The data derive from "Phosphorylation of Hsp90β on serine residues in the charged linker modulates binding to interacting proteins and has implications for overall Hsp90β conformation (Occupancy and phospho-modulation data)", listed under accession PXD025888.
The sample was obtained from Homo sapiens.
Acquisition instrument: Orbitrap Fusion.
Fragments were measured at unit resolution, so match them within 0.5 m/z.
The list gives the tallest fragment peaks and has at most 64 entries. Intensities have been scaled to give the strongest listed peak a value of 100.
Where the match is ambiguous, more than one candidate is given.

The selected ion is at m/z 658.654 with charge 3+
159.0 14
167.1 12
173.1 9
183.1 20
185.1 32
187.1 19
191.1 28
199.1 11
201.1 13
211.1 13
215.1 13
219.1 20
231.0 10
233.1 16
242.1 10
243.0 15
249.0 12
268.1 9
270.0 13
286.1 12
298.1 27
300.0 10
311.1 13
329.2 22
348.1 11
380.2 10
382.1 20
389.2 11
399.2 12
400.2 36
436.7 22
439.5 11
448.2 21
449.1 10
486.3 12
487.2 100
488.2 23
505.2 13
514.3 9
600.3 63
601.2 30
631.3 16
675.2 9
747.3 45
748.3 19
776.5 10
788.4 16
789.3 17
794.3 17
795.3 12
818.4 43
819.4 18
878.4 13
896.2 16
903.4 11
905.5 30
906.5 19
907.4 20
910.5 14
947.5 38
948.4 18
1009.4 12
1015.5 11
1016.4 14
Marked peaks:
* 167.1 = y(1)-H2O+ or b(4)++
* 185.1 = y(1)+
* 191.1 = a(2)+
* 219.1 = b(2)+
* 242.1 = y(2)+
* 311.1 = y(3)-H2O+
* 329.2 = y(3)+
* 400.2 = y(4)+
* 448.2 = b(5)+
* 487.2 = y(5)+
* 488.2 = y(5)+ isotope
* 505.2 = b(10)-H2O++
* 514.3 = b(10)++
* 600.3 = y(6)+
* 601.2 = y(6)+ isotope
* 747.3 = y(7)+
* 748.3 = y(7)+ isotope
* 818.4 = y(8)+
* 819.4 = y(8)+ isotope
* 878.4 = y(17)++
* 947.5 = y(9)+
* 948.4 = y(9)+ isotope
* 1009.4 = b(10)-H2O+
Call: FAGGDYTTTIEAFISASGR[Label:13C(6)15N(4)]
Confidence: firm, 99%
Also possible: none found
Calculated monoisotopic mass: 1972.9406 Da | Intensity explained: 52% | Backbone bonds with an ion: 11 of 18 | Source protein: Bifunctional glutamate/proline--tRNA ligase (EPRS1, P07814) | Protein positions: 1216-1234 | Taxon: Homo sapiens